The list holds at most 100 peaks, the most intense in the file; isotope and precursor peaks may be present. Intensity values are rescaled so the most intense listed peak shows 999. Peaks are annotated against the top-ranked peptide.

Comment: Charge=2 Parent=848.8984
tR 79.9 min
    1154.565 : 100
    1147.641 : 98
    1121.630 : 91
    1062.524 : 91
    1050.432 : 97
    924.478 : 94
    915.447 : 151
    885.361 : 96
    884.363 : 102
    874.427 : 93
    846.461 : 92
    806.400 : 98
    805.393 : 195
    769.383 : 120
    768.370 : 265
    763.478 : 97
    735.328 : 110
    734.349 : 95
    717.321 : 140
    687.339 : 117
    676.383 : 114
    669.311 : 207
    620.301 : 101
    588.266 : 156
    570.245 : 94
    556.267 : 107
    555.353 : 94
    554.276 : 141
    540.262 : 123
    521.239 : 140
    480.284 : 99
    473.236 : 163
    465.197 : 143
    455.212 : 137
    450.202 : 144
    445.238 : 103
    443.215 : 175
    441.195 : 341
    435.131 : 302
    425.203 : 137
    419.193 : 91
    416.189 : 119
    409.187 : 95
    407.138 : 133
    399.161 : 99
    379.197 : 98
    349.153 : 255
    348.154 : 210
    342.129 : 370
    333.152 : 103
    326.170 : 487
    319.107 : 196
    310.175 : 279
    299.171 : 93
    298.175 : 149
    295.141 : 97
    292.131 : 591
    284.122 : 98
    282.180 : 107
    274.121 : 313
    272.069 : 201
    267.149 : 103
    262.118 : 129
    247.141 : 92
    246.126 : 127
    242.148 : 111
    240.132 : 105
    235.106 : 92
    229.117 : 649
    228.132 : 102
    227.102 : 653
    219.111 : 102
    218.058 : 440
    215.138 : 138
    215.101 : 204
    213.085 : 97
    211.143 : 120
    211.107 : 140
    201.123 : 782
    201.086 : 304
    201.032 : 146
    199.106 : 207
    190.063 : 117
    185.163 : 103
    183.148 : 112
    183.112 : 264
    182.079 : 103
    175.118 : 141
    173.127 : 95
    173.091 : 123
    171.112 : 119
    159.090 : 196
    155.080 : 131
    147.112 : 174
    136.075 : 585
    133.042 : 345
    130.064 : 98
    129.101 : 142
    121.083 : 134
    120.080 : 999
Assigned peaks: 120.080 imm(F), 201.123 a2, 229.117 b2, 292.131 y2, 326.170 int PEV, 342.129 int DPE, 133.042 imm(C(cam)), 441.195 int VDPE, 274.121 y2-H2O, 310.175 b3-H2O, 768.370 b7, 349.153 y3, 669.311 b6, 319.107 int TGC[+57.0215], 443.215 b4, 473.236 int PEVF, 915.447 b8, 450.202 y4, 521.239 y5, 211.107 b2-H2O, 425.203 b4-H2O, 121.083 imm(F) isotope, 540.262 b5, 734.349 int PEVFFN, 409.187 int FFN, 1062.524 b9
First choice: EVVDPEVFFNATGC[+57.0215]L (99%)
Modifications: carbamidomethylation on C14; Molecular formula: C76H113N17O25S; Matched intensity: 42%; Protein match: Plakophilin-1 (PKP1, Q13835); Location: 396-410; Order not shown by the fragments: E1-V2, V3-D4, C14-L15

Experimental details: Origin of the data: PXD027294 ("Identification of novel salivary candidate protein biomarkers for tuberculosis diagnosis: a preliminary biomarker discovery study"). The sample originates from Homo sapiens. Conditions of this sample: material: saliva. Proteins were digested with trypsin. These are HCD spectra acquired on Q Exactive.